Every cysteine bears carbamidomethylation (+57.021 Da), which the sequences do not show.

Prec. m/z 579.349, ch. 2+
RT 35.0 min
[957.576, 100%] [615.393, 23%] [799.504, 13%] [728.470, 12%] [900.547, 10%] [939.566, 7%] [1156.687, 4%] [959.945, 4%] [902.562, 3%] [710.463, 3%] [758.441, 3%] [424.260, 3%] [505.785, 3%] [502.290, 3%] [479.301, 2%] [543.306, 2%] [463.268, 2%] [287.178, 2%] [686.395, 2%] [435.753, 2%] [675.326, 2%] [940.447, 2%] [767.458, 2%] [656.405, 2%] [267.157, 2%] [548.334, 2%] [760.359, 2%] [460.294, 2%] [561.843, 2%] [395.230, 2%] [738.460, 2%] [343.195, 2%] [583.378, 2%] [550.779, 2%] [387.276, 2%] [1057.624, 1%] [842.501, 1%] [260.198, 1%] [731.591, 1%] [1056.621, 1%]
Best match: TVGTALLDVLR - secure
Molecular formula: C51H92N14O16
Intensity explained: 76%
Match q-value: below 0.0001
Order taken from the database: V9-R11
Annotation: 957.576 -> y9; 615.393 -> y5; 799.504 -> y7; 728.470 -> y6; 900.547 -> y8; 939.566 -> y9-H2O; 710.463 -> y6-H2O; 502.290 -> y4; 543.306 -> b6; 656.405 -> b7; 387.276 -> y3; 1057.624 -> y10 isotope; 1056.621 -> y10

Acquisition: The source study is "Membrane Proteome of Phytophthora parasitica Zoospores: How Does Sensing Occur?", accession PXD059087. Sample origin: Phytophthora nicotianae. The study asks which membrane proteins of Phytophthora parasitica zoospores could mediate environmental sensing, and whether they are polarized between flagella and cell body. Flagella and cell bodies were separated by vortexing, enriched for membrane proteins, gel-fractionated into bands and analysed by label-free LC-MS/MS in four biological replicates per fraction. Experimental condition: material: zoospore flagella membrane fraction; time: zoospore stage; medium: V8 liquid medium, then 2% water agar for 7 days, zoospores released in water; extract: membrane-enriched (Mem-PER), SDS-PAGE gel band in-gel tryptic digest. The proteins underwent trypsin digestion. The peptides were measured on timsTOF Pro.